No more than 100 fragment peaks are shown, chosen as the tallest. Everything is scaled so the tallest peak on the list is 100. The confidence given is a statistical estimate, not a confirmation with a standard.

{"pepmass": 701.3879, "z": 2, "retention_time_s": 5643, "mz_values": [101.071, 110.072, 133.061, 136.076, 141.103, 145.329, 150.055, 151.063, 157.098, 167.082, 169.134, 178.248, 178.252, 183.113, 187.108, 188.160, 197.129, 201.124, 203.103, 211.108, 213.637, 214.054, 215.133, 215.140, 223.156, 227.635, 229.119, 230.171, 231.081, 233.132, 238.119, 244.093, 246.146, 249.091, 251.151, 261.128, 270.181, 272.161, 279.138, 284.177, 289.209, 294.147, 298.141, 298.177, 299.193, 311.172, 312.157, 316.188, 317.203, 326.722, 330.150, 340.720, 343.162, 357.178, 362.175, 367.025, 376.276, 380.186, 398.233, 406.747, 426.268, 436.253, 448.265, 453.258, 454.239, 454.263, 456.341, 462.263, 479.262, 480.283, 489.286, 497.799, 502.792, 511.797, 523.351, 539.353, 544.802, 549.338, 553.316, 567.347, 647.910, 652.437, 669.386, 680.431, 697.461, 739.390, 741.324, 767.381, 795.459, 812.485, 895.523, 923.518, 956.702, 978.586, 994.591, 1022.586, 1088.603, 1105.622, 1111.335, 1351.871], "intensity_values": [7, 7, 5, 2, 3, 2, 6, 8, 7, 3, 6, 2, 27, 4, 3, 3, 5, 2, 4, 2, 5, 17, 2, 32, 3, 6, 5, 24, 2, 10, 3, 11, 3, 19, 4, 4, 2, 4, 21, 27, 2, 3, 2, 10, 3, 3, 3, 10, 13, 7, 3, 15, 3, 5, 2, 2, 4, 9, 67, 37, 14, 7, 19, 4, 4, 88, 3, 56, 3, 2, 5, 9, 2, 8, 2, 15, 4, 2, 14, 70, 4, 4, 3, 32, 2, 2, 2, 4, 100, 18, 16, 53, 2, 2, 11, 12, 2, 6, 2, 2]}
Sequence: [TMT6plex]-SHLLDQVTM[Oxidation]L
Chance of being right: 0.99
Modified residues: a TMT 6/10/11-plex tag on the N-terminus and oxidation on M9 | Chemical formula: C58[13C]4H105N14[15N]O19S | Mass error: +5.4 ppm | Intensity explained: 69% | Backbone bonds with an ion: 8 of 9 | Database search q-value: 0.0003 | Source protein: ATP-dependent zinc metalloprotease FtsH (ftsH, B8FZD0) | Protein positions: 465-474 | Organism: Desulfitobacterium hafniense | Precursor neutral mass: 1400.761 Da | Residues the ladder does not order: M9-L10
Assignments:
mz,ion
101.071,immonium Q
110.072,immonium H
183.113,internal VT-H2O
201.124,internal VT
215.140,y2-CH4SO
223.156,internal HL-CO
229.119,internal LD
230.171,whole tag
231.081,internal TM[Oxidation]-H2O
244.093,internal DQ
249.091,internal TM[Oxidation]
251.151,internal HL
261.128,y2-H2O
279.138,y2
289.209,a1
316.188,y3-CH4SO
317.203,b1
343.162,internal DQV
357.178,internal LDQ
362.175,y3-H2O
380.186,y3
398.233,b5(2+)
426.268,a2
436.253,b2-H2O
453.258,b6-H2O(2+)
454.263,b2
462.263,b6(2+)
479.262,internal HLLD
502.792,b7-H2O(2+)
511.797,b7(2+)
539.353,a3
549.338,b3-H2O
553.316,b8-H2O(2+)
567.347,b3
652.437,a4
669.386,precursor-CH4SO(2+)
680.431,b4
795.459,b5
895.523,a6
923.518,b6
994.591,a7
1022.586,b7
1105.622,b8-H2O

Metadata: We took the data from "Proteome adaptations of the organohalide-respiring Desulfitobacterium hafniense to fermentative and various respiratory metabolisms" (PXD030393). Sample origin: Desulfitobacterium hafniense DCB-2. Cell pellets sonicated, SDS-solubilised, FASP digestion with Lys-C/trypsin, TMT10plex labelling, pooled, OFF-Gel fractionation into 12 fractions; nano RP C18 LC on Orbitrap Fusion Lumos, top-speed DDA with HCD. Experimental condition: strain: DCB-2; material: cells; extract: OFF-Gel peptide fraction; fraction: 04. The digest was prepared with trypsin. Spectra were acquired by HCD fragmentation; the instrument was Orbitrap Fusion Lumos.